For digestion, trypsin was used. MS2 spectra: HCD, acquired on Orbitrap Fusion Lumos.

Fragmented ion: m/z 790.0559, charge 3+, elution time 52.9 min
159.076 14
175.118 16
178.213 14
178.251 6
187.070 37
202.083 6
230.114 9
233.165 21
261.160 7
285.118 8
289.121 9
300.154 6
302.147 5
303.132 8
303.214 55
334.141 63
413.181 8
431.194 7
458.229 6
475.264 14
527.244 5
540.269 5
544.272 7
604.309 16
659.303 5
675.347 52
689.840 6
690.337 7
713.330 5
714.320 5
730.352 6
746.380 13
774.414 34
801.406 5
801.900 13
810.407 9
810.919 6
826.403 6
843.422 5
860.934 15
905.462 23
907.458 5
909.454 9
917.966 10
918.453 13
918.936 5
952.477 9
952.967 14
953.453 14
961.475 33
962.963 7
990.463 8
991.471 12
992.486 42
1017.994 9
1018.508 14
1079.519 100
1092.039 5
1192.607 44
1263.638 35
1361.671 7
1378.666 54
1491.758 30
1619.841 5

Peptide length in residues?
22 residues.

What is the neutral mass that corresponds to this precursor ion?
Evaluating 3 × (m/z − 1.00728) gives 2367.146 Da.

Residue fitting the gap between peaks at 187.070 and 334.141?
The gap amounts to 147.071; the matching residue is phenylalanine (F) at residue mass 147.068.

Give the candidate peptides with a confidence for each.
GEFLSNTQLDALSSMVAEGN[Deamidated]KR (confidence 99%)

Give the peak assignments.
y1 = 175.118 | y2 = 303.214 | y4 = 475.264 | y5 = 604.309 | y6 = 675.347 | y7 = 774.414 | y8 = 905.462 | y9 = 992.486 | y10 = 1079.519 | y10^2 = 540.269 | y11 = 1192.607 | y12 = 1263.638 | y13 = 1378.666 | y13^2 = 689.840 | y14 = 1491.758 | y14^2 = 746.380 | y15^2 = 810.407 | y16^2 = 860.934 | y17^2 = 917.966 | y18^2 = 961.475 | b2 = 187.070 | b3 = 334.141 | y15-H2O^2 = 801.406 | y15-NH3^2 = 801.900 | y17-NH3^2 = 909.454 | y18-H2O^2 = 952.477 | y18-NH3^2 = 952.967 | a2 = 159.076 | internal SN = 202.083 | internal TQ = 230.114 | internal FL-CO = 233.165 | internal FL = 261.160 | internal SNT-H2O = 285.118 | internal LDA = 300.154 | internal SNT = 303.132 | internal SNTQ = 431.194 | internal TQLD = 458.229 | y13^2 13C = 690.337

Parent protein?
C-phycocyanin beta chain (cpcB, Q1XDB0, Pyropia yezoensis), residues 16 to 37 (not unique: other genes encoding it, 2).